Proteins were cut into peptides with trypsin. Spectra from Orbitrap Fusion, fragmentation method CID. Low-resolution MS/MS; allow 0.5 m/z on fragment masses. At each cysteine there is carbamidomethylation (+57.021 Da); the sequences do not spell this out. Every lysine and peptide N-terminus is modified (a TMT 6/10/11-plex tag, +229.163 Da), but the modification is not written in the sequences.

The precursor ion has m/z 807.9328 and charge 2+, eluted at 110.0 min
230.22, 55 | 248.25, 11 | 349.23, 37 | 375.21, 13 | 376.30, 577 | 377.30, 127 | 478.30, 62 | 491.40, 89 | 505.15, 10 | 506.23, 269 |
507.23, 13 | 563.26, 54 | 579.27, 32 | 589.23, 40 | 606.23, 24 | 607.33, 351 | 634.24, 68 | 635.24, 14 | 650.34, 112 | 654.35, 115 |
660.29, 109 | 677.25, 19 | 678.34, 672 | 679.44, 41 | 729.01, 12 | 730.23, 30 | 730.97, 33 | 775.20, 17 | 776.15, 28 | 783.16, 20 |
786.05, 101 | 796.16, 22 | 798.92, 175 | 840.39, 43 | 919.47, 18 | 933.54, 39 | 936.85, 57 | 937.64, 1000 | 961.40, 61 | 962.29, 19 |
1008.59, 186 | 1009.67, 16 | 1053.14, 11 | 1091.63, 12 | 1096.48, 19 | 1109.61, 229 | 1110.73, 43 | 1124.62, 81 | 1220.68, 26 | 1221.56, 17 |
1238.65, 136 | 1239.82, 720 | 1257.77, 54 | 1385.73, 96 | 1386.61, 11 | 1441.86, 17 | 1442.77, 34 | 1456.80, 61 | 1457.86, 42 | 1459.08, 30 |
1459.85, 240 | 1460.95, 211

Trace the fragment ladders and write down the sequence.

The neutral mass of the precursor (m/z 807.9328, 2+) is 1613.851 Da.

y series, read from the C-terminus, beginning at water plus a proton (19.018):
y1 376.30: +357.28 = K(+229.16)
y2 491.40: +115.10 = D
y3 654.35: +162.95 = Y
y4 840.39: +186.04 = W
y5 937.64: +97.25 = P
y6 1008.59: +70.95 = A
y7 1109.61: +101.02 = T
y8 1238.65: +129.04 = E
Mass difference, last y ion to MH+: 376.21 = F with the terminal +229.16

b ladder as read from the N-terminus, with a proton (1.007) as the base:
b1 377.30: +376.29 = F with the terminal +229.16
b2 506.23: +128.93 = E
b3 607.33: +101.10 = T
b4 678.34: +71.01 = A
b6 961.40: +283.06 = possibly P + W (order not shown)
b7 1124.62: +163.22 = Y
What is left from the last b ion to MH+ less water: 472.23 = possibly D + K(+229.16) (order not shown)

matched_peptide = FETAPWYDK; calculated_mass = 1613.850 Da.

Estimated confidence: high
Marked peaks:
376.30	y1+
491.40	y2+
654.35	y3+
840.39	y4+
937.64	y5+
1008.59	y6+
1109.61	y7+
1238.65	y8+
377.30	b1+
506.23	b2+
607.33	b3+
678.34	b4+
961.40	b6+
1124.62	b7+
919.47	y5-H2O+
1091.63	y7-H2O+
1220.68	y8-H2O+
589.23	b3-H2O+
660.29	b4-H2O+
349.23	a1+
478.30	a2+
579.27	a3+
650.34	a4+
933.54	a6+
798.92	p-H2O++
507.23	b2+ iso1
679.44	b4+ iso1
962.29	b6+ iso1
1009.67	y6+ iso1
1110.73	y7+ iso1